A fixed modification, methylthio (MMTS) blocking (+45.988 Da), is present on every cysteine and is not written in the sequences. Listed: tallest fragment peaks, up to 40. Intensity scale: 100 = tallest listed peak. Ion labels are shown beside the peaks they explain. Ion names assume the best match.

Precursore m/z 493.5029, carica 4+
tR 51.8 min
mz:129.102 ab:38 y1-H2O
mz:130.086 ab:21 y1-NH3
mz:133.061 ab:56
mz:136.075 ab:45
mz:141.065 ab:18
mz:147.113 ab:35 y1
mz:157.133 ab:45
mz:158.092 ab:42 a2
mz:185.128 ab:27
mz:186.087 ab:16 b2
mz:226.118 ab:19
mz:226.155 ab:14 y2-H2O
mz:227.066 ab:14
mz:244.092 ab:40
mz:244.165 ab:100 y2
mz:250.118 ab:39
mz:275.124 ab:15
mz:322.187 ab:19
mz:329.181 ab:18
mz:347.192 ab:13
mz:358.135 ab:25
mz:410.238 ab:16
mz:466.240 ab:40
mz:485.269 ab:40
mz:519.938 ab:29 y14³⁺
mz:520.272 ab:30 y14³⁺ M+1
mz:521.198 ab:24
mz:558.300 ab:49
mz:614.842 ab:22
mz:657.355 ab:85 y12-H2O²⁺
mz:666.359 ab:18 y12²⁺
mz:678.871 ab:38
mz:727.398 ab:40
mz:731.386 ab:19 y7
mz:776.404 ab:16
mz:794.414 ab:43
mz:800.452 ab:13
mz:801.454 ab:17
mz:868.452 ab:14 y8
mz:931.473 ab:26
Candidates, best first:
#1 NALDPEVQHVHSASELPK [fairly confident]
Modified residues: none
Matched intensity: 37%
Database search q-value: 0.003
Protein match: V-SNARE coiled-coil homology domain-containing protein (AXG93_4776s1060, A0A176VS82)
Organism: Marchantia polymorpha
Neutral mass: 1969.982 Da
Order taken from the database: N1-A2, L3-D4, P5-E6, V7-V10, S12-L16
Likely also present: DQNYPGAIAIHHPNVAEK, 4+, precursor 494.25. Ions: b2 244.092, y3 347.192, b3 358.135, b4 521.198, y7 794.414, y8 931.473

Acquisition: The origin of the sample is Marchantia polymorpha. Digest: trypsin. Instrument used: Orbitrap Exploris 480. Fragmentation used: HCD.